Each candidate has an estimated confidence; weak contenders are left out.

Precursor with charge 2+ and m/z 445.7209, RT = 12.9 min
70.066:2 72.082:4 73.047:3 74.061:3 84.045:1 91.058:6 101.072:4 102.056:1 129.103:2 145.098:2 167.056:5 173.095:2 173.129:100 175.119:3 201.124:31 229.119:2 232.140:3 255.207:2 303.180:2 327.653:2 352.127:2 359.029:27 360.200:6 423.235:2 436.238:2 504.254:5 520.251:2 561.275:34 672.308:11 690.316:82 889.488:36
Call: TVEGGSGAGR
Estimated confidence: secure, 99%
PTMs: none; Backbone bonds with an ion: 7 of 9; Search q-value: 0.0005; Source protein: Myc box-dependent-interacting protein 1 (BIN1, O00499); Precursor neutral mass: 889.427 Da; Residues whose order the peaks leave open: T1-V2, G5-S6
Ions assigned: 175.119 = y1 | 232.140 = y2 | 303.180 = y3 | 360.200 = y4 | 504.254 = y6 | 561.275 = y7 | 690.316 = y8 | 201.124 = b2 | 672.308 = y8-H2O | 74.061 = a1 | 173.129 = a2 | 229.119 = int. VE | 72.082 = immonium V | 84.045 = immonium E-H2O | 102.056 = immonium E

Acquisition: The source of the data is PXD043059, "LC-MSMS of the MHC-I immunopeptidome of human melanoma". Source organism: Homo sapiens. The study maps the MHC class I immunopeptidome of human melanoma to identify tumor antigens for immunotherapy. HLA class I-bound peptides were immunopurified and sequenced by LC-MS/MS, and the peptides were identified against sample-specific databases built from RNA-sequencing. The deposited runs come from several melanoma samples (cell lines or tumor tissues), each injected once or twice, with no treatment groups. Sample conditions: extract: MHC class I immunoprecipitated peptides. Digestion enzyme: none used. The experiment used orbitrap as its mass spectrometer.